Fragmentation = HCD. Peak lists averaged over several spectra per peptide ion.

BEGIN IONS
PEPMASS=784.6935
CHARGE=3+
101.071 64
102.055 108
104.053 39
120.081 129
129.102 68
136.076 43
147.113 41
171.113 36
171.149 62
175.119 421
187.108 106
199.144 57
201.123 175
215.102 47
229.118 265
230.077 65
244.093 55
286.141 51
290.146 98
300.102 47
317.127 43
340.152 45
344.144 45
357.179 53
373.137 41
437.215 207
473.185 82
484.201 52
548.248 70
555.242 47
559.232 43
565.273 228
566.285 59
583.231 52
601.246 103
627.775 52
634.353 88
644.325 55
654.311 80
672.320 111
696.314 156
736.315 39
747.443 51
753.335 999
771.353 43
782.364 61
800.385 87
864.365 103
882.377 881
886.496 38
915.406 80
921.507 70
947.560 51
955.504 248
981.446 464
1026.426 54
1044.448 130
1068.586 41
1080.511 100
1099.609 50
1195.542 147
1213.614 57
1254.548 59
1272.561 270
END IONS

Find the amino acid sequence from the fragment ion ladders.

From precursor m/z 784.6935 and charge 3+, the neutral mass comes to 2351.059 Da.

y series, read from the C-terminus, starting from water plus a proton (19.018):
y1 175.119: +156.101 = R
y2 290.146: +115.027 = D
y3 437.215: +147.069 = F
y4 565.273: +128.058 = Q
y5 696.314: +131.041 = M
y6 753.335: +57.021 = G
y7 882.377: +129.042 = E
y8 981.446: +99.069 = V
y9 1080.511: +99.065 = V
y10 1195.542: +115.031 = D
Remaining mass between the last y ion and MH+: 1156.52 = a stretch of undetermined residues

The b series goes from the N-terminus, and its starting value is a proton (1.007):
b2 229.118: +228.111 = a mass that would fit D + L/I, or E + V, or M + P
b3 344.144: +115.026 = D
b ion 559.232: +215.088 = a mass that would fit N + T, or Q + S
b ion 672.320: +113.088 = L/I
b ion 800.385: +128.065 = Q
b ion 915.406: +115.021 = D
b ion 1044.448: +129.042 = E
b ion 1272.561: +228.113 = a mass that would fit D + L/I, or E + V, or M + P

The complement of y 1195.542 lies 113.08 from b 1044.448: L/I

These steps get as far as <228.111>D<215.088>LQDELDVVEGMQFDR, leaving the gaps open. Any L could be I.

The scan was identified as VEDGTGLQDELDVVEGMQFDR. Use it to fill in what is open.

228.111: VE, 228.111 by calculation
215.088: GTG, 215.091 by calculation
The whole peptide comes to 2351.059 Da, against 2351.059 measured.

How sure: 99%
Labelled peaks: y_6 753.335; y_7 882.377; y_8 981.446; y_1 175.119; b_12 1272.561; b_2 229.118; y_4 565.273; y_3 437.215; a_2 201.123; y_5 696.314; y_10 1195.542; b_10 1044.448; F immonium 120.081; b_7 672.320; E immonium 102.055; internal DV-CO 187.108; y_7-H2O 864.365; y_9 1080.511; y_2 290.146; b_8 800.385; internal DELD 473.185; b_7-H2O 654.311; b_9 915.406; y_4-NH3 548.248; Q immonium 101.071; internal VV-CO 171.149; b_8-H2O 782.364; y_4+i 566.285; b_12-H2O 1254.548; internal VV 199.144; a_7 644.325; internal QD 244.093; internal LQD 357.179; b_5-H2O 484.201; internal VEG 286.141; internal DV 215.102; b_3 344.144; internal GMQ 317.127; b_6 559.232; internal QDE 373.137; M immonium 104.053; y_6-NH3 736.315; internal GL 171.113